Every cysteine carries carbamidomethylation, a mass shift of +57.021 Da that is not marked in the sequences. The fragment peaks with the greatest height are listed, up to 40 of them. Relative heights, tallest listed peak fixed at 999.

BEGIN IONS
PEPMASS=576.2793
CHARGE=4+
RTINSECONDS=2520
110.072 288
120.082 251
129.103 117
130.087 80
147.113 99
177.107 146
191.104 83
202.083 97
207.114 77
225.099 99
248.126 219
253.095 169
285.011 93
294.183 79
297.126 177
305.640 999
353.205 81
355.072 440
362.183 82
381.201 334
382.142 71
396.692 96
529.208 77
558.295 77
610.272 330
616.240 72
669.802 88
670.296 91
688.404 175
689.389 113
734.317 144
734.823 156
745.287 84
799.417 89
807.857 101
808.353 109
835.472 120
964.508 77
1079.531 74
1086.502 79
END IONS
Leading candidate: RSHNN[Deamidated]LSFEHDEFLSNNLK, probable
Modifications: deamidation on N5 | Chemical formula: C99H148N30O34 | Error: +4.6 ppm | Backbone bonds with an ion: 9 of 18 | Source protein: Transmembrane protein 200A (TMEM200A, Q86VY9) | Protein positions: 465-483 | Observed mass: 2301.088 Da | Stretches of unproven order: R1-H3, S7-E9, H10-D11, L14-L18
Fragment ions: b5 2+ at 305.640 | b3 at 381.201 | b5 at 610.272 | immonium H at 110.072 | immonium F at 120.082 | b4 2+ at 248.126 | b5-NH3 2+ at 297.126 | y6 at 688.404 | internal HD at 253.095 | b12 2+ 13C at 734.823 | b12 2+ at 734.317 | y7 at 835.472 | y1-H2O at 129.103 | b13 2+ 13C at 808.353 | b13 2+ at 807.857 | internal SH at 225.099 | y1 at 147.113 | internal SN at 202.083 | b7-H2O 2+ at 396.692 | b11 2+ at 669.802 | b3 2+ at 191.104 | b6 2+ at 362.183 | a3 at 353.205 | y1-NH3 at 130.087 | b9 at 1086.502 | internal FEHD at 529.208 | y5-NH3 at 558.295 | y8 at 964.508

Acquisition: Species: Homo sapiens. The method of fragmentation was HCD.